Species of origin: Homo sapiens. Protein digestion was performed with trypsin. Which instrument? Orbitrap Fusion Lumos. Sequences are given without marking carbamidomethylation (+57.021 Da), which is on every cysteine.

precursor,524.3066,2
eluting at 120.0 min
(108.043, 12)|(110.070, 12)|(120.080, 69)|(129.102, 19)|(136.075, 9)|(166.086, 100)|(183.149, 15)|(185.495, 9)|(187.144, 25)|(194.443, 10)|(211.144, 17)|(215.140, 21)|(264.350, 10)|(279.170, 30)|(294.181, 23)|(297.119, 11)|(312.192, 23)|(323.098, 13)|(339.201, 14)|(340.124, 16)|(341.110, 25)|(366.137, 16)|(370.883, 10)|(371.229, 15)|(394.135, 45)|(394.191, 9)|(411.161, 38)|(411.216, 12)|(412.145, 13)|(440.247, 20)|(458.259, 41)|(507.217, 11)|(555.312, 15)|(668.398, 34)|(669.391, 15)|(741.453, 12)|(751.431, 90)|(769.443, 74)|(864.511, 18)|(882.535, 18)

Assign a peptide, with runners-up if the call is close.
DKLTPITIF
Match probability: 99%

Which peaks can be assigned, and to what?
166.086: y1, 751.431: b7-H2O, 769.443: b7, 120.080: imm(F), 458.259: b4, 668.398: b6, 279.170: y2, 187.144: internal-LT-CO, 294.181: internal-LTP-H2O, 312.192: internal-LTP, 215.140: internal-LT, 440.247: b4-H2O, 882.535: b8, 864.511: b8-H2O, 211.144: internal-PI, 183.149: internal-PI-CO, 555.312: b5, 339.201: b3-H2O, 741.453: a7

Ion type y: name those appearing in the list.
y1 and y2.